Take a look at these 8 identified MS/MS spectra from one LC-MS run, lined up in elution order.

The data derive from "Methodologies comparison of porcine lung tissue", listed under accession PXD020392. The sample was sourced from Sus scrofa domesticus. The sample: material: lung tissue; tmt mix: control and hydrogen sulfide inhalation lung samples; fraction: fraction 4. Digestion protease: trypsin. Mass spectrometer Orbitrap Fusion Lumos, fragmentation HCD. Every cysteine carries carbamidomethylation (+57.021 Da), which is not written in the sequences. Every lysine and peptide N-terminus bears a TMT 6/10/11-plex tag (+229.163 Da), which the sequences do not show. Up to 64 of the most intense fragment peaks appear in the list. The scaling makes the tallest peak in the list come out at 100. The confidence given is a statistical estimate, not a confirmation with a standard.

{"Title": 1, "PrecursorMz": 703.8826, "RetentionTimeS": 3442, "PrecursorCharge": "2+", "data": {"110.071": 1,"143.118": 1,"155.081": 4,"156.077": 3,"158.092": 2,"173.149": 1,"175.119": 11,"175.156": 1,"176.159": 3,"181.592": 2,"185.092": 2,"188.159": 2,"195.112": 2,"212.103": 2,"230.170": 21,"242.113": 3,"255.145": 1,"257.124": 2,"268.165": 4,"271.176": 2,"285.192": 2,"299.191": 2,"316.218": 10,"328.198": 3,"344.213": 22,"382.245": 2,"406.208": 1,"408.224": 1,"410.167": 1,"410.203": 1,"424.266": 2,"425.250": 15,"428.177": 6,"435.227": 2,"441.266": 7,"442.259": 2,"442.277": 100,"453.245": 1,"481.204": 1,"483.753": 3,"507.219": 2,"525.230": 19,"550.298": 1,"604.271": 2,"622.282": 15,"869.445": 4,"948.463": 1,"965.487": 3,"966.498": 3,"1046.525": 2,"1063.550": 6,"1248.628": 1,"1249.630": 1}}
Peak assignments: y1 +R (175.119), y4 +PGL (442.277), y8 (869.445), y8 2+ (435.227), y9 +P (966.498), y9 2+ (483.753), y10 +P (1063.550), b1 +N (344.213), b2 +P (441.266), b7 (965.487), y1-NH3 (158.092), y2-NH3 (271.176), y3-NH3 (328.198), y4-H2O (424.266), y4-NH3 (425.250), y10-NH3 (1046.525), b7-NH3 (948.463), a1 (316.218), int PG (155.081), int PP (195.112), int PN (212.103), int PGL (268.165), int PPPN (406.208), int PPNT (410.203), int PNTD (428.177), int PPNTD (525.230), int PPPNTD (622.282), cleaved tag (230.170)
Top candidate: NPPPNTDPGLR (99%)
Modified residues: only the fixed ones; Molecular formula: C58[13C]4H100N17[15N]O19; Share of listed intensity explained: 87%; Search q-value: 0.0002; Neutral mass: 1405.751 Da

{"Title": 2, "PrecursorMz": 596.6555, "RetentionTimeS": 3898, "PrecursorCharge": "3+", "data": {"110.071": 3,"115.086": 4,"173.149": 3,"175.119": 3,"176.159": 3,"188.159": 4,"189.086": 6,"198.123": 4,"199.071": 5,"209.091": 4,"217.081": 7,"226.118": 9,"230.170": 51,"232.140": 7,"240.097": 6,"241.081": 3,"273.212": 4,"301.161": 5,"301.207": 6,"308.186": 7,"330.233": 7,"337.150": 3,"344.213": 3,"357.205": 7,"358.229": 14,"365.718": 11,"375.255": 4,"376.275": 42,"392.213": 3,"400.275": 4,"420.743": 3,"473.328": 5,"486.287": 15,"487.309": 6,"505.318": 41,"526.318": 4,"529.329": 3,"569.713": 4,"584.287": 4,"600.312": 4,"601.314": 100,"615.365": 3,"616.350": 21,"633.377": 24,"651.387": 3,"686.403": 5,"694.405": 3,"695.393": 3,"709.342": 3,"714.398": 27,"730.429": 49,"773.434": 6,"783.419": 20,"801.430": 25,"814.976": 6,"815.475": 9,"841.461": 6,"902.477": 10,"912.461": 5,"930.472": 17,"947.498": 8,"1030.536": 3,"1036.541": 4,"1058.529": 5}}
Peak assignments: y1 +K (376.275), y2 +E (505.318), y3 +Q (633.377), y4 +P (730.429), y4 2+ (365.718), b1 +Q (358.229), b2 +Q (486.287), b3 +D (601.314), b4 +L (714.398), b5 +S (801.430), b6 +E (930.472), b7 +Q (1058.529), y2-H2O (487.309), y3-H2O (615.365), y3-NH3 (616.350), y3-H2O 2+ (308.186), y4-NH3 2+ (357.205), y5-NH3 (841.461), y5-H2O 2+ (420.743), b3-NH3 (584.287), b5-H2O (783.419), b6-H2O (912.461), a1 (330.233), a4 (686.403), a5 (773.434), a6 (902.477), a7 (1030.536), int SE-CO (189.086), int QP-CO (198.123), int SE-H2O (199.071), int SE (217.081), int QP (226.118), cleaved tag (230.170)
Top candidate: QQDLSEQPQEK (99%)
Modified residues: only the fixed ones; Molecular formula: C70[13C]8H128N18[15N]2O27; Share of listed intensity explained: 81%; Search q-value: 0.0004; Neutral mass: 1786.945 Da

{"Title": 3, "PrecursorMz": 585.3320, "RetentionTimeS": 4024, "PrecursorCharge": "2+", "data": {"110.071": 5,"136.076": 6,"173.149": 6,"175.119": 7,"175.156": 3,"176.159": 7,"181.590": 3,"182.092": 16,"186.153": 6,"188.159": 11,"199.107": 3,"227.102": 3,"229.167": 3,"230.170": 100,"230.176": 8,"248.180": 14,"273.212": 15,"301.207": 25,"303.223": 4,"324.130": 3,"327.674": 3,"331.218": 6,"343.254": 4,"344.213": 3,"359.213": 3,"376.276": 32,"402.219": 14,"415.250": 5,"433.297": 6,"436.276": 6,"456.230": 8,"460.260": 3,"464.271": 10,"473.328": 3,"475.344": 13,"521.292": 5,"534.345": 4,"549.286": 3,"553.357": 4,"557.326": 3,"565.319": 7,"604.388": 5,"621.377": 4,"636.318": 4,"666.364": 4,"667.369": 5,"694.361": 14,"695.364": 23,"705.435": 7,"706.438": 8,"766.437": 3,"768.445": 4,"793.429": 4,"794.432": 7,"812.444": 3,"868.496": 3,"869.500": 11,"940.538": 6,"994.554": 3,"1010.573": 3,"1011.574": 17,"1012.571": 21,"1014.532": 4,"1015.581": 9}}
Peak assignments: y1 +K (376.276), y2 +G (433.297), y3 +T (534.345), y4 +S (621.377), y5 +F (768.445), b2 +GD (402.219), b3 +F (549.286), b4 +S (636.318), a3 (521.292), cleaved tag (230.170)
Top candidate: GDFSTGK (90%)
Modified residues: only the fixed ones; Molecular formula: C46[13C]8H86N10[15N]2O16; Share of listed intensity explained: 31%; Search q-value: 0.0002; Neutral mass: 1168.649 Da

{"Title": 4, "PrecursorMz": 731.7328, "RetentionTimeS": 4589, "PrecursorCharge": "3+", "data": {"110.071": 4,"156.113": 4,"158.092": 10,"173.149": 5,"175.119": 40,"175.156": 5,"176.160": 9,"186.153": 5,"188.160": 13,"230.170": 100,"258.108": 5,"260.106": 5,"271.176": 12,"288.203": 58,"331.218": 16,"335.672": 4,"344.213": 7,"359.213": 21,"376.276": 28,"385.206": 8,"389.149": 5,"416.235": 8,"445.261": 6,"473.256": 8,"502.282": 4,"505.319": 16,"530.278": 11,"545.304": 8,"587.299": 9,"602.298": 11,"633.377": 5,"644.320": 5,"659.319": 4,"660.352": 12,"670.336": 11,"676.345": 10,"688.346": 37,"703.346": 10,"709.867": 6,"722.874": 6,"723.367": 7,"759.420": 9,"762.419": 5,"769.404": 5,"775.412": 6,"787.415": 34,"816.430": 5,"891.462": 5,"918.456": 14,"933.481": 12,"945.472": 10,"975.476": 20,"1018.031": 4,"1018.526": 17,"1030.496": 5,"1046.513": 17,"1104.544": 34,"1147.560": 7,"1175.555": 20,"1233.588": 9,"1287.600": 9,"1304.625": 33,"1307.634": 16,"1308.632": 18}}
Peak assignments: y1 +K (376.276), y2 +E (505.319), y3 +Q (633.377), y4 +E (762.419), y5 +E (891.462), b1 +N (344.213), b2 +E (473.256), b3 +E (602.298), b4 +T (703.346), b5 +L (816.430), b6 +E (945.472), a2 (445.261), cleaved tag (230.170)
Top candidate: NEETLEKEEQEK (90%)
Modified residues: only the fixed ones; Molecular formula: C85[13C]12H160N19[15N]3O34; Share of listed intensity explained: 25%; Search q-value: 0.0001; Neutral mass: 2192.177 Da

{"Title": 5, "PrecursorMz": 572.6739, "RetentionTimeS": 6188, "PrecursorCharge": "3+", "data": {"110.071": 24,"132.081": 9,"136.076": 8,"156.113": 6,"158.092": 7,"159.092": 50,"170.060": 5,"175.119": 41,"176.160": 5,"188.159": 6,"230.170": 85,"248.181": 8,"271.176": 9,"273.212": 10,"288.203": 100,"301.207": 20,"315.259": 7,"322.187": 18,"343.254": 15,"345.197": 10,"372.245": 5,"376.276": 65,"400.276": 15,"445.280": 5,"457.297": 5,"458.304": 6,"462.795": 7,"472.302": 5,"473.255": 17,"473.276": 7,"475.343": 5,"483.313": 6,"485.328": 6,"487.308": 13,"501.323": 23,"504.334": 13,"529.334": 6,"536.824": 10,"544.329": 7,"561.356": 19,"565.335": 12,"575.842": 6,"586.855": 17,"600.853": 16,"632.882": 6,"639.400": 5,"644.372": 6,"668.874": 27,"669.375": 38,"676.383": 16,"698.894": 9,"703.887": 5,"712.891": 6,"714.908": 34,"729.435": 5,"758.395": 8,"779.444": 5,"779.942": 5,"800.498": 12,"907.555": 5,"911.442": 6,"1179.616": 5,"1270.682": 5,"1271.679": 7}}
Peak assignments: y1 +R (175.119), y2 +I (288.203), y6 (644.372), b3 +GAD (473.255), b5 2+ +KI (472.302), b6 2+ +E (536.824), b7 2+ +G (565.335), b8 2+ +A (600.853), b10 2+ +ID (714.908), y1-NH3 (158.092), y2-NH3 (271.176), int ADK (544.329), cleaved tag (230.170)
Top candidate: GADKIEGAIDIR (98%)
Modified residues: only the fixed ones; Molecular formula: C69[13C]8H132N18[15N]2O23; Share of listed intensity explained: 37%; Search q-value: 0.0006; Neutral mass: 1715.000 Da

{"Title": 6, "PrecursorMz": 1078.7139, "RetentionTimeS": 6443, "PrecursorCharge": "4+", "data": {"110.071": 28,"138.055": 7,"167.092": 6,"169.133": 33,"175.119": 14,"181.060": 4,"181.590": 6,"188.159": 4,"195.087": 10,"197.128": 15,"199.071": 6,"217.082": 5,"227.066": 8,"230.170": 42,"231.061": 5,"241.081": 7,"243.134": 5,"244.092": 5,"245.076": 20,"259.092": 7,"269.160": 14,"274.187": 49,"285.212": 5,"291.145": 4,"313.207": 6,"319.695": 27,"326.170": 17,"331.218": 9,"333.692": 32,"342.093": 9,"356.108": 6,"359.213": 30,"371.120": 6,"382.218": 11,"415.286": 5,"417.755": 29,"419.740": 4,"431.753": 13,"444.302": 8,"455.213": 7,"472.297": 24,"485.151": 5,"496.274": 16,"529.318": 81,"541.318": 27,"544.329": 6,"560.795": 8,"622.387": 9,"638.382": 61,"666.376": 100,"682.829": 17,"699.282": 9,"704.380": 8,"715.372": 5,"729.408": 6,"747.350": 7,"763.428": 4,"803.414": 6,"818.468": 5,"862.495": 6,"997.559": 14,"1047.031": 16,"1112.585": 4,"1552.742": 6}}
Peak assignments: y2 +HI (269.160), y7 (997.559), y8 +D (1112.585), b1 +E (359.213), b2 +L (472.297), b3 +G (529.318), b4 +H (666.376), b4 2+ (333.692), b5 +P (763.428), b5 2+ (382.218), b6 +V (862.495), b6 2+ (431.753), b7 2+ +E (496.274), b8 2+ +E (560.795), b10 2+ +ED (682.829), b11 2+ +E (747.350), a1 (331.218), a2 (444.302), a4 (638.382), int GH-CO (167.092), int PV-CO (169.133), int GH (195.087), int PV (197.128), int ES-H2O (199.071), int ES (217.082), int ED-H2O (227.066), int DD (231.061), int EE-H2O (241.081), int EL (243.134), int DQ (244.092), int ED (245.076), int EE (259.092), int PVE (326.170), int GK (415.286), int PVEE (455.213), int GKE (544.329), int PVEEED (699.282), H immonium (110.071), cleaved tag (230.170)
Top candidate: ELGHPVEEEDELESGDQDDEDDEDEDDGKEQGHI (90%)
Modified residues: only the fixed ones; Molecular formula: C169[13C]8H265N43[15N]2O80; Share of listed intensity explained: 72%; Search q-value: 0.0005; Neutral mass: 4310.826 Da

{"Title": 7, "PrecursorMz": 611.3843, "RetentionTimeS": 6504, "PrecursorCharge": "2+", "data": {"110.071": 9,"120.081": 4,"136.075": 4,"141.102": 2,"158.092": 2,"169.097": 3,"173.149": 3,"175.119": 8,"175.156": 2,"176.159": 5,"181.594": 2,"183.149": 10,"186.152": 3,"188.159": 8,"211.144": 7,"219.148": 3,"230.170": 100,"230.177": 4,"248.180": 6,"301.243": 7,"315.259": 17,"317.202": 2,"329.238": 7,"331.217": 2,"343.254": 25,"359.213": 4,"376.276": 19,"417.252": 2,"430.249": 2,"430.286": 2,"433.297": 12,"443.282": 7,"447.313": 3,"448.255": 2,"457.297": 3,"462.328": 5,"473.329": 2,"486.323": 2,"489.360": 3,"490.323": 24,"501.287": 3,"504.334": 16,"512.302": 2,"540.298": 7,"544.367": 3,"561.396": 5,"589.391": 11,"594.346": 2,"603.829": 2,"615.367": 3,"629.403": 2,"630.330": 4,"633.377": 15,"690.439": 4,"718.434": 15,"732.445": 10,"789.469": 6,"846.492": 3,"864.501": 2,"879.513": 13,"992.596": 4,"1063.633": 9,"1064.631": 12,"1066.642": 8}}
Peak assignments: y1 +K (376.276), y2 +G (433.297), y3 +A (504.334), y4 +E (633.377), y5 +V (732.445), y6 +F (879.513), b1 +L (343.254), b2 +F (490.323), b3 +V (589.391), b4 +E (718.434), b5 +A (789.469), b6 +G (846.492), y3-H2O (486.323), y4-H2O (615.367), a1 (315.259), a2 (462.328), a3 (561.396), a4 (690.439), F immonium (120.081), cleaved tag (230.170)
Top candidate: LFVEAGK (99%)
Modified residues: only the fixed ones; Molecular formula: C52[13C]8H98N10[15N]2O14; Share of listed intensity explained: 62%; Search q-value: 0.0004; Neutral mass: 1220.754 Da

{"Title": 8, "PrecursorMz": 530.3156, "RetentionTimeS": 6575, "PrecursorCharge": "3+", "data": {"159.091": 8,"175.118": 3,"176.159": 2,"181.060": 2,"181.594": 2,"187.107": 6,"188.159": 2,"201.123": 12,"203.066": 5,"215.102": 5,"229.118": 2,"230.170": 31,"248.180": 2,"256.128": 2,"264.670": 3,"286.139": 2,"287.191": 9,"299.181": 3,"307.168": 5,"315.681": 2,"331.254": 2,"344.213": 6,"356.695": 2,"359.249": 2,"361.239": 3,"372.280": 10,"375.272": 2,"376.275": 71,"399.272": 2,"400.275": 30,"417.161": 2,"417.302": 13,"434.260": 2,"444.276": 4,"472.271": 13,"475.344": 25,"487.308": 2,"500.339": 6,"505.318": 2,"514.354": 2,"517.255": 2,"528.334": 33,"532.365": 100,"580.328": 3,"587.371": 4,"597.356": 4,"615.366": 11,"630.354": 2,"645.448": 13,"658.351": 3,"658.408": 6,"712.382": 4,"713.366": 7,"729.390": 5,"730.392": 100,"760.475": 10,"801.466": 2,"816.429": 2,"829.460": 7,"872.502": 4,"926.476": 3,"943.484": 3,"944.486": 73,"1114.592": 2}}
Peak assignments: y1 +K (376.275), y2 +V (475.344), y3 +G (532.365), y4 +I (645.448), y5 +D (760.475), b1 +G (287.191), b2 +L (400.275), b3 +Q (528.334), b4 +S (615.366), b5 +D (730.392), b6 +V (829.460), b7 +D (944.486), b9 +IG (1114.592), y1-NH3 (359.249), y3-H2O (514.354), b4-H2O (597.356), b5-H2O (712.382), b5-NH3 (713.366), b7-H2O (926.476), a2 (372.280), a3 (500.339), a4 (587.371), a6 (801.466), int DV-CO (187.107), int DI-CO (201.123), int SD (203.066), int DV (215.102), int DI (229.118), int DIG (286.139), int SDVD (417.161), cleaved tag (230.170)
Top candidate: GLQSDVDIGVK (99%)
Modified residues: only the fixed ones; Molecular formula: C64[13C]8H123N15[15N]2O22; Share of listed intensity explained: 83%; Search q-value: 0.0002; Neutral mass: 1587.925 Da